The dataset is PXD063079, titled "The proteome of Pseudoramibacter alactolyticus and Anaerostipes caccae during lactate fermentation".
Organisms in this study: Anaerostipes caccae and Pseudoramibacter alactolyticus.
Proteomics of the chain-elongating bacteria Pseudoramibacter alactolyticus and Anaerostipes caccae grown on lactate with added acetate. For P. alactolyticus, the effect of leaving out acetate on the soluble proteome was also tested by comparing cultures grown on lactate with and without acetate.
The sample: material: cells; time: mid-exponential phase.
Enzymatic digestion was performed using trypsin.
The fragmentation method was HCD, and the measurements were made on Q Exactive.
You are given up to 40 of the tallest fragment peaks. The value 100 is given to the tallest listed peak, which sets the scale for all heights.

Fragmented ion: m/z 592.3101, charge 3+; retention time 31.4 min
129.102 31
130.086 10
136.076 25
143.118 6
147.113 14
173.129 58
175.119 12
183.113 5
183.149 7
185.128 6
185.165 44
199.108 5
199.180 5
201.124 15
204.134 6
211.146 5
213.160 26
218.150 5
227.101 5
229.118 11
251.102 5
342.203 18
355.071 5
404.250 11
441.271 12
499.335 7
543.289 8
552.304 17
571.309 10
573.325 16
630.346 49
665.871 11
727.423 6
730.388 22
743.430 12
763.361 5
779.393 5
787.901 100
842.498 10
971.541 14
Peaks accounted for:
mz,ion
175.119,y1 +R
543.289,y5
552.304,y10(2+)
665.871,y12(2+) +NL
730.388,y13(2+) +E
787.901,y14(2+) +D
201.124,b2 +TV
779.393,y14-NH3(2+)
183.113,b2-H2O
173.129,a2
183.149,int IP-CO
199.108,int PE-CO
211.146,int IP
227.101,int PE
136.076,imm. Y
Proposed sequence: TVDENLGAYRIPEAAR 90%
Modified residues: none | Formula: C76H123N23O26 | Theoretical neutral mass: 1773.9010 Da | Precursor error: +4.2 ppm | Bond coverage: 6 of 15 | Stretches of unproven order: T1-V2, N5-L6, G7-I11, P12-A15